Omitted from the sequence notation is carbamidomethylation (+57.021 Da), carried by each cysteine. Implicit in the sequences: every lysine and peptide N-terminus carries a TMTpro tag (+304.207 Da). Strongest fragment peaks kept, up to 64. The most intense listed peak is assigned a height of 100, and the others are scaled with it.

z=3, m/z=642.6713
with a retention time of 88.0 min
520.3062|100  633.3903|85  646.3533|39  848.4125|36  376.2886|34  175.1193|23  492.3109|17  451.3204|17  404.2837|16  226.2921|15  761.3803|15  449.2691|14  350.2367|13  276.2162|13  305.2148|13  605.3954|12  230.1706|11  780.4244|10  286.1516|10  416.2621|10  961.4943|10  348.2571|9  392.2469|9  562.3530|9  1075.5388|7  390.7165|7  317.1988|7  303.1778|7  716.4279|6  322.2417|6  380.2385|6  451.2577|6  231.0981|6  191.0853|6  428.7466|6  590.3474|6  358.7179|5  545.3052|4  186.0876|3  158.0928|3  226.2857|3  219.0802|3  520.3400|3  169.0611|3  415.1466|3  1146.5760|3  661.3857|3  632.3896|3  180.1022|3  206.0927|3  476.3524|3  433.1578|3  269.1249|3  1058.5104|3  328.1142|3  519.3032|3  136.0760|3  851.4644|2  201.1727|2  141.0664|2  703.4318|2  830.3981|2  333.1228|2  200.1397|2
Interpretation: SGAIM[+15.9949]ANLSDTEIQR (confidence 0.99)
PTMs: oxidation on M5
Calculated monoisotopic mass: 1924.9849 Da
Precursor error: +3.7 ppm
Share of listed intensity explained: 67%
Backbone bonds with an ion: 14 of 14
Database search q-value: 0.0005
Precursor neutral mass: 1924.992 Da
Stretches of unproven order: none
Assigned peaks:
ion	m/z
y1-NH3	158.0928
y1	175.1193
AN internal	186.0876
M[+15.9949]A-CO internal	191.0853
M[+15.9949]A internal	219.0802
TE internal	231.0981
y2-NH3	286.1516
y2	303.1778
whole tag	305.2148
M[+15.9949]AN internal	333.1228
b1	392.2469
y3	416.2621
SDTE internal	433.1578
b2	449.2691
a3	492.3109
b3	520.3062
y4	545.3052
a4	605.3954
b4	633.3903
y5	646.3533
b5-CH4SO	716.4279
y6	761.3803
b5	780.4244
y7-H2O	830.3981
y7	848.4125
b6	851.4644
y8	961.4943
y9-NH3	1058.5104
y9	1075.5388
y10	1146.5760

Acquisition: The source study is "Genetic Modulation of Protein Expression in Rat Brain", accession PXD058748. The sample was obtained from Rattus norvegicus. Experimental condition: material: whole brain. Digestion enzyme: trypsin. Instrument: Orbitrap Fusion (fragmentation by HCD).